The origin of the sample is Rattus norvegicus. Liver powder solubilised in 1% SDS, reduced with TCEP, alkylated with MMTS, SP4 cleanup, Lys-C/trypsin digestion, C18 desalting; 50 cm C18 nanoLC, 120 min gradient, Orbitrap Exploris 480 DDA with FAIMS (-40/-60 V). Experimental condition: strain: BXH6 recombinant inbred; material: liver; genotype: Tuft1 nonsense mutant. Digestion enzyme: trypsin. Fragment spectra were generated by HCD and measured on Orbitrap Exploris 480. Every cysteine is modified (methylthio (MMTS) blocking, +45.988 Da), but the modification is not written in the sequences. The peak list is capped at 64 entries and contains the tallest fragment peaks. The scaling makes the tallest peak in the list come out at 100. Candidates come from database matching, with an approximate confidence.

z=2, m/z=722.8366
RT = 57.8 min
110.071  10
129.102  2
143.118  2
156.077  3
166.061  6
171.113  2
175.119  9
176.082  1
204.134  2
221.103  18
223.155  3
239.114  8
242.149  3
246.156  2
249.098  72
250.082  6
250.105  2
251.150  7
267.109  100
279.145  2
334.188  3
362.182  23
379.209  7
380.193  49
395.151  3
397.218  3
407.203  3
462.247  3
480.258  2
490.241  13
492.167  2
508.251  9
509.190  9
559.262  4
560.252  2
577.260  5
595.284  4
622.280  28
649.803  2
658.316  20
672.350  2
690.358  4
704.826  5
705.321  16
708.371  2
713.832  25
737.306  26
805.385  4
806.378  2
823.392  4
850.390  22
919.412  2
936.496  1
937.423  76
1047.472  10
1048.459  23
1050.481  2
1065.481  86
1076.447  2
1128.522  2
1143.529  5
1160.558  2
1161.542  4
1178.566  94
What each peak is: 267.109 [b2]; 1178.566 [y10]; 1065.481 [y9]; 937.423 [y8]; 249.098 [b2-H2O]; 380.193 [b3]; 622.280 [y5]; 737.306 [y6]; 713.832 [precursor-H2O++]; 362.182 [b3-H2O]; 1048.459 [y9-NH3]; 850.390 [y7]; 658.316 [y11++]; 490.241 [b4-H2O]; 110.071 [imm. H]; 1047.472 [y9-H2O]; 508.251 [b4]; 175.119 [y1]; 239.114 [a2]; 379.209 [HLQ internal]; 251.150 [HL internal]; 805.385 [b7-H2O]; 823.392 [b7]; 1161.542 [y10-NH3]; 595.284 [b5]; 690.358 [b6-H2O]; 242.149 [LQ internal]; 395.151 [y3]; 223.155 [HL-CO internal]; 246.156 [y2]; 919.412 [y8-H2O]; 492.167 [y4-NH3]; 1160.558 [y10-H2O]; 649.803 [y11-NH3++]; 708.371 [b6]; 480.258 [a4]
Peptide: EHLQSLDINCAR, probability 99%
Explained intensity: 87% | Cleavages seen: 10 of 11 | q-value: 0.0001 | Protein match: Cytochrome P450 2E1 (Cyp2e1, P05182) | Taxon: Rattus norvegicus | Precursor neutral mass: 1443.659 Da | Order not fixed by the main ion series: I8-N9